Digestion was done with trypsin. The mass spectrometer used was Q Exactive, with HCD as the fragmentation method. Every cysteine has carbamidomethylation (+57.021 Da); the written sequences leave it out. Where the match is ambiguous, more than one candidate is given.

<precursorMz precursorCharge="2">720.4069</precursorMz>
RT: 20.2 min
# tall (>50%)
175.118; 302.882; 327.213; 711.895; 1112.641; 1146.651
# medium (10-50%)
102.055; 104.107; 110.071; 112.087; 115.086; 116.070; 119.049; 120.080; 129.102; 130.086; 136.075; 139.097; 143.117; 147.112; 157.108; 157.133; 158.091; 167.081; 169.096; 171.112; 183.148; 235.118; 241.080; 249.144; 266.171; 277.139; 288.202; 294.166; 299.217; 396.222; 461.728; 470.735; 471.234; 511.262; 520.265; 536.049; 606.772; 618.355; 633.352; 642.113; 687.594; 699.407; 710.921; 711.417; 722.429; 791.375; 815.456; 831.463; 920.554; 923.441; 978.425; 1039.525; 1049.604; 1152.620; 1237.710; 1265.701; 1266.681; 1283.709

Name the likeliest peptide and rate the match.
1. RHPEYAVSVLLR (near certain, 99%)

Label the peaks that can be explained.
102.055 E immonium | 110.071 H immonium | 112.087 R-NH3 immonium | 136.075 Y immonium | 143.117 AV-CO internal | 157.108 y1-H2O | 158.091 y1-NH3 | 171.112 AV internal | 175.118 y1 | 235.118 HP internal | 266.171 a2 | 277.139 b2-NH3 | 288.202 y2 | 294.166 b2 | 461.728 b8-H2O^2 | 470.735 b8^2 | 471.234 b8^2 isotope | 511.262 b9-H2O^2 | 520.265 b4 | 633.352 b11^2 | 711.417 precursor-H2O^2 | 711.895 precursor-NH3^2 | 920.554 y8 | 923.441 b8-NH3 | 1039.525 b9 | 1049.604 y9 | 1146.651 y10 | 1152.620 b10 | 1237.710 a11 | 1265.701 b11 | 1266.681 y11-NH3 | 1283.709 y11

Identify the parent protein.
Albumin (ALB, P02769, Bos taurus), residues 360 to 371.

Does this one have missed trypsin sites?
The count is 1, after R1.